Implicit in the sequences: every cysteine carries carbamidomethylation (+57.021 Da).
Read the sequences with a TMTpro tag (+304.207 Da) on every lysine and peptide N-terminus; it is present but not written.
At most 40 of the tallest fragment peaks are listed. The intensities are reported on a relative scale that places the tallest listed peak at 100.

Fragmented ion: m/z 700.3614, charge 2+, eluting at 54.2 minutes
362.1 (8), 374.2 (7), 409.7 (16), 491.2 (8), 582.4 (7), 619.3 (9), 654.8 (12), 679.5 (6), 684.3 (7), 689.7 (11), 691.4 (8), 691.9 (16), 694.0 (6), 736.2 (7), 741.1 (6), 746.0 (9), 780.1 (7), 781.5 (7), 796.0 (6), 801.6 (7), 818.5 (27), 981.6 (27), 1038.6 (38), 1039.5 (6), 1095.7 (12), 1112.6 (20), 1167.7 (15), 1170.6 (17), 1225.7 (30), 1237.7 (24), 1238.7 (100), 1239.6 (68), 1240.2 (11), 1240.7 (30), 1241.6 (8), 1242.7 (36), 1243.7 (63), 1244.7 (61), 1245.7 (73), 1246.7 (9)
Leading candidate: GPCQAYMIR
Conf.: 0.99
PTMs: only the fixed ones
Monoisotopic mass: 1398.7073 Da
Error: +0.7 ppm
Share of listed intensity explained: 22%
Residues the ladder does not order: P2-C3, Q4-A5
Fragment ions:
y8 1038.6
b8 1225.7
b5 818.5
b6 981.6
b7 1112.6
b3 619.3
p-H2O^2 691.4
y6 781.5
y4 582.4
b5-NH3 801.6
y8+i 1039.5

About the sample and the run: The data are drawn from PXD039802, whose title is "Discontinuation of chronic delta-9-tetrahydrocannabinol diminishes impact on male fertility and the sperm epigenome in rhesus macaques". Species of origin: Macaca mulatta. The sample: run type: fraction series; material: seminal fluid; mixed conditions: pre-THC, moderate THC, heavy THC and post-discontinuation samples plus pooled reference. Digestion of the proteins employed trypsin. Measurements were performed with Orbitrap Fusion as the instrument. Fragment tolerance: 0.5 m/z.